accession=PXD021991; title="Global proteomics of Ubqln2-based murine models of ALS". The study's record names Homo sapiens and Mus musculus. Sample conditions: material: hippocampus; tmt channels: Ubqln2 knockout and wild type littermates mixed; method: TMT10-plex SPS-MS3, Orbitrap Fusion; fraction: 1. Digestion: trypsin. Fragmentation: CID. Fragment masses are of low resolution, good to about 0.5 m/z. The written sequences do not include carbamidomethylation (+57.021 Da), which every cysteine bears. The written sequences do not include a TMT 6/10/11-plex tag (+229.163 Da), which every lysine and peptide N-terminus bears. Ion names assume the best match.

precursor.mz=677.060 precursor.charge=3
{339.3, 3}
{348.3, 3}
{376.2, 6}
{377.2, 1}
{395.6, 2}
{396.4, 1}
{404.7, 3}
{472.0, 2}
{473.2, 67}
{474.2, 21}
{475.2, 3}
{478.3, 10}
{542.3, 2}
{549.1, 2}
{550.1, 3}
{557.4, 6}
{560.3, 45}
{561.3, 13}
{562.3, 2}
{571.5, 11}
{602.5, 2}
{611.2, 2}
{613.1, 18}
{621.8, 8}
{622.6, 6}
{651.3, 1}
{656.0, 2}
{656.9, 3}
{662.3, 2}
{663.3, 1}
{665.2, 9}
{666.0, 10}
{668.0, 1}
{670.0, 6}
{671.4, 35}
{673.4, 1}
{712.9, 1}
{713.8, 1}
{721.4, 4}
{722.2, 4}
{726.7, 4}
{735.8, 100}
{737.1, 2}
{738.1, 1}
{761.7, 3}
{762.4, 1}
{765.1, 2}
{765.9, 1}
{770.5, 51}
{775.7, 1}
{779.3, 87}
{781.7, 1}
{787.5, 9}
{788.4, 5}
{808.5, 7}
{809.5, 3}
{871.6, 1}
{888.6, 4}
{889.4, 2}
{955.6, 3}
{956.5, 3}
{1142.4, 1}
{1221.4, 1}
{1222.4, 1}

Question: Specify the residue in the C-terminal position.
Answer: Lysine, written K.

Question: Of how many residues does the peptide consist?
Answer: Residue count: 13.

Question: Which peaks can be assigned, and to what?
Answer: y1 +K (376.2), y2 +P (473.2), y3 +S (560.3), y5 +NL (787.5), y6 +T (888.6), b4++ (348.3), b5 +I (808.5), b5++ (404.7), b6 +F (955.6), b6++ (478.3), b7++ +W (571.5), b8++ +T (621.8), b10++ +NL (735.8), b11++ +S (779.3), y3-H2O (542.3), y8-H2O++ (602.5), b8-H2O++ (613.1), b9-H2O++ (670.0), parent-H2O+++ (671.4), y1 isotope (377.2), y2 isotope (474.2), y3 isotope (561.3), y5 isotope (788.4), b5 isotope (809.5), y6 isotope (889.4)

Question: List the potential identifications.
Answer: INHTIFWTNLSPK (0.99)